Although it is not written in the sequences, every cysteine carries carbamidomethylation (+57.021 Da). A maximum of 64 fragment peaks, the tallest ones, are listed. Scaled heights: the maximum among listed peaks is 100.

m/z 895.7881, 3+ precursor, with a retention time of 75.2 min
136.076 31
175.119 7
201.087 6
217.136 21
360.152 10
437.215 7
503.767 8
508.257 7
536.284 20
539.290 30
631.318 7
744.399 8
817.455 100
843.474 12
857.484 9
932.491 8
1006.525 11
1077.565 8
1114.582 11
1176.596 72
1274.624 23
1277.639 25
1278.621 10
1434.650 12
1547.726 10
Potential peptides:
1. EAVHVPPLYAAEMTPFDPLVGEFR (almost certain)
Mods: none
Formula: C125H185N29O35S
Precursor mass error: +4.3 ppm
Bond coverage: 12 of 23
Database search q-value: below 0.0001
Species: Brucella abortus
Explained peaks: 817.455 -> y7, 1176.596 -> y10, 136.076 -> immonium Y, 539.290 -> b10^2, 1277.639 -> b12, 536.284 -> b5, 843.474 -> b8, 1006.525 -> b9, 503.767 -> b9^2, 1077.565 -> b10, 932.491 -> y8, 175.119 -> y1, 508.257 -> y4, 437.215 -> b4, 201.087 -> b2

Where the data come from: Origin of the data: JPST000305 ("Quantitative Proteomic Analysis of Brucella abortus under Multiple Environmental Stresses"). organism=Brucella abortus. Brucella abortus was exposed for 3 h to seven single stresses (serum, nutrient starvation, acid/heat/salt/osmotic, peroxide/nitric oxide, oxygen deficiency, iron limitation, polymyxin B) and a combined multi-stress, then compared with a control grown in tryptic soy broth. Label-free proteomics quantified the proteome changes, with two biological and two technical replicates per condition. Sample details: strain: 104-M; material: cells. Protease: trypsin. MS used: Q Exactive.